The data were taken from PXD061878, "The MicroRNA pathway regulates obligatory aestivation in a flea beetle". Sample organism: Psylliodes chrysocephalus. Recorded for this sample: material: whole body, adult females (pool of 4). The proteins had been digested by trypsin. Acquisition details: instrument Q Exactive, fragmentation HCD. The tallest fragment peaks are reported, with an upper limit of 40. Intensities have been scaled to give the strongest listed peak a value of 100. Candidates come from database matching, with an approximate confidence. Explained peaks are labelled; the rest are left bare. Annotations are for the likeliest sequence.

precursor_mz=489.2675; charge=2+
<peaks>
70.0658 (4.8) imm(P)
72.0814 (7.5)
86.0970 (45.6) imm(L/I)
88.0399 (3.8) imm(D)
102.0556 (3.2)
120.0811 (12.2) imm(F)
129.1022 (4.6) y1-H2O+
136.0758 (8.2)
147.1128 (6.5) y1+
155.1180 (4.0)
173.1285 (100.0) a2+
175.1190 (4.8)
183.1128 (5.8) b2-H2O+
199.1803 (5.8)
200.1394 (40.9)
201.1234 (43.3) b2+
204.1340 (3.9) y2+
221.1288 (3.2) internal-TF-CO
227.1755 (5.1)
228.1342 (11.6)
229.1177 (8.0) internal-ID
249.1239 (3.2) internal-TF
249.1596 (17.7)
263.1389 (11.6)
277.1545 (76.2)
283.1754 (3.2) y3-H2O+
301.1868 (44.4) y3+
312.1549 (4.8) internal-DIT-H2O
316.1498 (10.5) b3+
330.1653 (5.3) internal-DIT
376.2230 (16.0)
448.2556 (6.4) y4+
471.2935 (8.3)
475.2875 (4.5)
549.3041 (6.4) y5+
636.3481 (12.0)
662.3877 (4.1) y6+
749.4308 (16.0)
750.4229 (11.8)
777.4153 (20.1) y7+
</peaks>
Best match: SIDITFPGK
Confidence: very strong, 99%
Close rivals: none
Modifications: none
Calculated monoisotopic mass: 976.5229 Da
Explained intensity: 57%
Species: Psylliodes chrysocephalus